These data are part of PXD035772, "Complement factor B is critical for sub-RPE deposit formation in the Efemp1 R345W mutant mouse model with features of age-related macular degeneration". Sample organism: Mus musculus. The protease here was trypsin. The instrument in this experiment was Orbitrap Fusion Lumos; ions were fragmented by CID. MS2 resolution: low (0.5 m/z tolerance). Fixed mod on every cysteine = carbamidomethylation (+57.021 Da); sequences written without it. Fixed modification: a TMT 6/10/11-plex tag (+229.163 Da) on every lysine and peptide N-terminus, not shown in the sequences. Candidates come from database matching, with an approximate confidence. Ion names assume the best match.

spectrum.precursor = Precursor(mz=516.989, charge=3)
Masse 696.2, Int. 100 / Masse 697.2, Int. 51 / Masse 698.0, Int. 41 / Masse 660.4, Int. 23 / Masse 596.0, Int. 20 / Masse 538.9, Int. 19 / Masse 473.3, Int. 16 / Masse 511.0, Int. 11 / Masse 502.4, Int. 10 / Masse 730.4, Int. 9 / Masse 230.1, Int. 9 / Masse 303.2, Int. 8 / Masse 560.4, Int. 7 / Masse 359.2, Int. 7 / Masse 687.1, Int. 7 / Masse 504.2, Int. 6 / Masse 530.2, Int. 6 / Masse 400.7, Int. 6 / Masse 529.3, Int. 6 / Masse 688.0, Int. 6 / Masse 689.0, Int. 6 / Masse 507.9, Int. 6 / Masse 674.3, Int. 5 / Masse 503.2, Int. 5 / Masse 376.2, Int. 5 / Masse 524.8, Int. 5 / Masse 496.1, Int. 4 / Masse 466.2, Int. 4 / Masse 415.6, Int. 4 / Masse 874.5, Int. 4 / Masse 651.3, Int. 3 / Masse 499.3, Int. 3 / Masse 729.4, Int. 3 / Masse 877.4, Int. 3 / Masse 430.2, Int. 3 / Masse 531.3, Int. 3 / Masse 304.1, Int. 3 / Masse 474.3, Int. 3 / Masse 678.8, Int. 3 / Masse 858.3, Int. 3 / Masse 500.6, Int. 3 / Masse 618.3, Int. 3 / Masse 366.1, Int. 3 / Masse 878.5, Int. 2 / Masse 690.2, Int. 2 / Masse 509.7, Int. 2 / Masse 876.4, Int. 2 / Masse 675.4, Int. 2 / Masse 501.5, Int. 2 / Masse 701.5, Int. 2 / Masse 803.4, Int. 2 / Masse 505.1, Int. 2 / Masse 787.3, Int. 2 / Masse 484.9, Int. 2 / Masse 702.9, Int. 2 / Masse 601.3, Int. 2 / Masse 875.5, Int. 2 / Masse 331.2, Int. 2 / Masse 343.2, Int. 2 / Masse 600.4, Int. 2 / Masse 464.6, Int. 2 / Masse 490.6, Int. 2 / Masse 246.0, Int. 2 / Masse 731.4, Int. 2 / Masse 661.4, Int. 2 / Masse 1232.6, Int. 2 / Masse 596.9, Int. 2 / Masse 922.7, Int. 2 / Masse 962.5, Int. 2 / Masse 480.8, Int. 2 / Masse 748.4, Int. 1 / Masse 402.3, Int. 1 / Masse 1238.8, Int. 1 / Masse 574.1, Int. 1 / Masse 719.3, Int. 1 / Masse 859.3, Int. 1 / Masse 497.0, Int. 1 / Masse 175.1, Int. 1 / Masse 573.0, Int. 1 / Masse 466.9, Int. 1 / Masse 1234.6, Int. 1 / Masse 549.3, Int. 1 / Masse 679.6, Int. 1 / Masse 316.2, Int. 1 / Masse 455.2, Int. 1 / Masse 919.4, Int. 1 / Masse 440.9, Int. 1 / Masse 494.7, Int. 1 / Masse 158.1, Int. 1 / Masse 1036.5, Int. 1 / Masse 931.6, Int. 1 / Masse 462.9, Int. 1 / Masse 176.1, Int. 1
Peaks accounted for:
* 376.2 = y1+ +K
* 473.3 = y2+ +P
* 509.7 = y5++ +STK
* 560.4 = y6++ +T
* 596.0 = y7++ +A
* 430.2 = b2+ +EA
* 618.3 = b4+ +TS
* 538.9 = b6++ +TK
* 511.0 = precursor-H2O+++
* 474.3 = y2+ isotope
Hits:
#1 EATSTKPK (0.99)
Modified residues: only the fixed ones | Elemental formula: C60[13C]12H124N13[15N]3O20 | Calculated mass: 1547.9491 Da | Share of listed intensity explained: 17% | Cleavages seen: 6 of 7 | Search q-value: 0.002 | Protein: Laminin subunit alpha-3 (Lama3, Q61789) | Position in protein: 2502-2509 | Measured neutral mass: 1547.945 Da | Order not fixed by the main ion series: T5-K6